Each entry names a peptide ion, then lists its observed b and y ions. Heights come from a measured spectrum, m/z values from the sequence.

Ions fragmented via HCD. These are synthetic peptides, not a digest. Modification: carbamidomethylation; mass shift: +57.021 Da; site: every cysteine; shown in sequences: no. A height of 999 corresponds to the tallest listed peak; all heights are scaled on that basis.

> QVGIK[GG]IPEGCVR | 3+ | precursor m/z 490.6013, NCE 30
175.119 [30] (y1)
228.134 [50] (b2)
285.156 [20] (b3)
320.692 [20] (b5(2+))
359.171 [599] (y6(2+))
398.240 [30] (b4)
434.218 [10] (y3)
491.239 [280] (y4)
536.782 [20] (y8(2+))
620.282 [200] (y5)
640.378 [30] (b5)
717.335 [999] (y6)
753.462 [10] (b6)
830.419 [60] (y7)

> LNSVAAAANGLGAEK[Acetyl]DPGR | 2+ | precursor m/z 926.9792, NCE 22
175.119 [30] (y1)
228.134 [70] (b2)
232.140 [20] (y2)
315.166 [80] (b3)
329.193 [989] (y3)
414.235 [110] (b4)
444.220 [420] (y4)
485.272 [160] (b5)
521.270 [30] (y10(2+))
556.309 [160] (b6)
614.326 [240] (y5)
627.346 [230] (b7)
698.383 [180] (b8)
720.365 [100] (y15(2+))
743.368 [300] (y6)
769.900 [30] (y16(2+))
812.426 [210] (b9)
813.416 [220] (y17(2+))
814.405 [210] (y7)
869.448 [130] (b10)
870.437 [40] (y18(2+))
871.427 [999] (y8)
982.532 [320] (b11)
984.511 [240] (y9)
1039.553 [80] (b12)
1041.532 [619] (y10)
1110.590 [130] (b13)
1155.575 [769] (y11)
1226.612 [839] (y12)
1239.633 [120] (b14)
1297.650 [669] (y13)
1368.687 [490] (y14)
1409.738 [160] (b15)
1439.724 [509] (y15)
1524.765 [430] (b16)

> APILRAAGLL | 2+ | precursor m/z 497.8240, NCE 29
132.102 [500] (y1)
169.097 [330] (b2)
245.186 [120] (y2)
282.181 [100] (b3)
302.207 [40] (y3)
311.705 [40] (b6(2+))
347.224 [30] (b7(2+))
373.245 [10] (y4)
375.735 [120] (b8(2+))
395.265 [30] (b4)
413.779 [20] (y8(2+))
432.277 [130] (b9(2+))
444.282 [10] (y5)
462.305 [999] (y9(2+))
551.366 [90] (b5)
600.383 [250] (y6)
622.404 [100] (b6)
693.441 [190] (b7)
713.467 [769] (y7)
750.462 [649] (b8)
826.551 [909] (y8)
863.546 [739] (b9)
923.604 [170] (y9)

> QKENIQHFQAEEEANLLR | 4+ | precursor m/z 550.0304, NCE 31
175.119 [340] (y1)
201.147 [20] (y3(2+))
258.169 [20] (y4(2+))
288.203 [529] (y2)
293.687 [30] (y5(2+))
385.196 [50] (b9(3+))
386.203 [20] (b3)
401.287 [470] (y3)
408.876 [10] (b10(3+))
439.728 [20] (b7(2+))
513.262 [160] (b8(2+))
515.330 [999] (y4)
577.291 [170] (b9(2+))
586.367 [729] (y5)
612.810 [250] (b10(2+))
677.331 [210] (b11(2+))
715.410 [290] (y6)
741.852 [190] (b12(2+))
806.374 [170] (b13(2+))
841.892 [30] (b14(2+))
844.452 [190] (y7)

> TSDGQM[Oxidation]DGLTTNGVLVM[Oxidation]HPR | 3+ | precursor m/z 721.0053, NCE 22
189.087 [250] (b2)
620.827 [250] (y11(2+))
655.334 [250] (y5)
705.880 [250] (y13(2+))
763.393 [500] (y14(2+))
768.419 [749] (y6)
836.911 [999] (y15(2+))
929.451 [749] (y17(2+))
986.964 [999] (y18(2+))